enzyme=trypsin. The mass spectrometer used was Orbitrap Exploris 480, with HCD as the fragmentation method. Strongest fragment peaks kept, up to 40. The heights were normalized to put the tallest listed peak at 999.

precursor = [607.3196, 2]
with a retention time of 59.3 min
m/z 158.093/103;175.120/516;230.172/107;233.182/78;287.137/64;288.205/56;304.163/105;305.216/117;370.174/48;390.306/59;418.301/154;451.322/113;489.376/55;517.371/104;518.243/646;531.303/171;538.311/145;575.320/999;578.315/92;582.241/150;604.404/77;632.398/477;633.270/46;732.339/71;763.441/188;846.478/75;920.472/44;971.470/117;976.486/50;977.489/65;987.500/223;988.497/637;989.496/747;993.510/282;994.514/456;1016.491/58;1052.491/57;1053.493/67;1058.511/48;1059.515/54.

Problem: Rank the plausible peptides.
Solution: [TMTpro]-LVDMM[Oxidation]ER (95%)

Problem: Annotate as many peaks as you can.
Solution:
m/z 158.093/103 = y1-NH3;175.120/516 = y1;230.172/107 = n/a;233.182/78 = n/a;287.137/64 = y2-NH3;288.205/56 = n/a;304.163/105 = y2;305.216/117 = tag ion;370.174/48 = n/a;390.306/59 = a1;418.301/154 = b1;451.322/113 = n/a;489.376/55 = a2;517.371/104 = b2;518.243/646 = y4-CH4SO;531.303/171 = n/a;538.311/145 = n/a;575.320/999 = prec-CH4SO++;578.315/92 = n/a;582.241/150 = y4;604.404/77 = a3;632.398/477 = b3;633.270/46 = y5-CH4SO;732.339/71 = y6-CH4SO;763.441/188 = b4;846.478/75 = b5-CH4SO;920.472/44 = n/a;971.470/117 = n/a;976.486/50 = n/a;977.489/65 = n/a;987.500/223 = n/a;988.497/637 = n/a;989.496/747 = n/a;993.510/282 = n/a;994.514/456 = n/a;1016.491/58 = n/a;1052.491/57 = n/a;1053.493/67 = n/a;1058.511/48 = n/a;1059.515/54 = n/a.

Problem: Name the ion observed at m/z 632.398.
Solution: Ion b3 is the peak at m/z 632.398: the first 3 residues (LVD), charge 1+.

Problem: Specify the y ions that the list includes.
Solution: y1, y2 and y4.